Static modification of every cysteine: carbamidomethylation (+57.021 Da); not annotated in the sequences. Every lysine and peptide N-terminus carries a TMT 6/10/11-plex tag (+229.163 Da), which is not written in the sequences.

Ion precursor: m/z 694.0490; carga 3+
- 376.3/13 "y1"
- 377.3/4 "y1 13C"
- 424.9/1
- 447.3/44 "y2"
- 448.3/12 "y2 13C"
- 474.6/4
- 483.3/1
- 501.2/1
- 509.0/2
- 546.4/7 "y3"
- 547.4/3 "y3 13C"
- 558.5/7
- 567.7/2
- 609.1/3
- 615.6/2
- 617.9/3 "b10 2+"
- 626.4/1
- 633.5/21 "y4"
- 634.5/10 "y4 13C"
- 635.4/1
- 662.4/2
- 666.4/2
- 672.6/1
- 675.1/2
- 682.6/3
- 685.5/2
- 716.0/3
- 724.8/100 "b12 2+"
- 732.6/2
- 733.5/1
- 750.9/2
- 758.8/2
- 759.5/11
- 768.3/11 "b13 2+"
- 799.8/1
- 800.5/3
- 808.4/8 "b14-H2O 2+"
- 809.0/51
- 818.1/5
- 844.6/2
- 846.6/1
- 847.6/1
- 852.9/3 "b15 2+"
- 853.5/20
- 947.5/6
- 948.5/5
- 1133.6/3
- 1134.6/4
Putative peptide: TSSDNNVSVTNVSVAK
Probability: 99%
Mods: only the fixed ones | Formula: C81[13C]8H152N22[15N]2O32 | Calculated monoisotopic mass: 2079.1214 Da | Precursor error: +1.8 ppm | Share of listed intensity explained: 60% | Bond coverage: 5 of 15 | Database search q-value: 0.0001 | Taxon: Homo sapiens | Neutral mass: 2079.125 Da

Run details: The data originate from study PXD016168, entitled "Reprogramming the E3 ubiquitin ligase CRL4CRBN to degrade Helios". Material from Homo sapiens was analysed. Conditions of this sample: run type: fraction series; strain: Jurkat; material: cells; health: T-cell acute lymphoblastic leukemia cell line; time: 4 hours; tmt channels: vehicle (DMSO) x3, ALV1 1 µM, ALV2 1 µM; fraction: 8. Proteins were cut into peptides with trypsin. The peptide ions were fragmented by CID; the mass spectrometer was Orbitrap Fusion Lumos. MS2 resolution: low (0.5 m/z tolerance).